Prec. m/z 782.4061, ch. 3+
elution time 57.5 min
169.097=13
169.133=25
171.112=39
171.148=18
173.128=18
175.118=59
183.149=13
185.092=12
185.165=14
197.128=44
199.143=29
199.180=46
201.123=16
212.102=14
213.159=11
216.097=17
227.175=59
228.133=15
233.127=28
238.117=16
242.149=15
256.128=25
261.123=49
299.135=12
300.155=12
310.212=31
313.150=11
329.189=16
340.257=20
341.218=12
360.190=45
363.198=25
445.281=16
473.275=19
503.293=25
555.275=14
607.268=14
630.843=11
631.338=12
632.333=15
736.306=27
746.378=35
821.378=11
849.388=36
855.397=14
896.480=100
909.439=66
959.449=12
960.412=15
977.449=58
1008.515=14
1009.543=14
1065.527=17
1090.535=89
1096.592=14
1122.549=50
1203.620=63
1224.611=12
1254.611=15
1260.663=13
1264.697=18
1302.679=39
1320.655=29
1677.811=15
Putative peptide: LLILC[Carbamidomethyl]NPSNPTGGVYNESQLR (confident)
Mods: carbamidomethylation on C5 | Molecular formula: C101H165N29O33S | Monoisotopic mass: 2344.1845 Da | Bonds covered: 11 of 20 | Source protein: Aminotransferase class I/classII large domain-containing protein (PTTT1_LOCUS17543, A0A8J9X1L4) | Location: 234-254 | Measured neutral mass: 2344.196 Da | Residues whose order the peaks leave open: L4-N9, P10-T11, S18-L20
Labelled peaks:
- 175.118: y1
- 199.180: a2
- 216.097: int(TGG)
- 227.175: b2
- 238.117: int(PTG-18)
- 256.128: int(PTG)
- 299.135: int(NPS)
- 313.150: int(NPT)
- 340.257: b3
- 503.293: y4
- 632.333: y5
- 746.378: y6
- 909.439: y7
- 1008.515: y8
- 1065.527: y9
- 1122.549: y10
- 1320.655: y12

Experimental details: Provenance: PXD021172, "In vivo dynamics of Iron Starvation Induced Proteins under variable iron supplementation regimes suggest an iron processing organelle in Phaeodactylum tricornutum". Organism of origin: Phaeodactylum tricornutum. Experimental condition: material: cells. Cleaved with trypsin. Note that the instrument was Q Exactive Plus.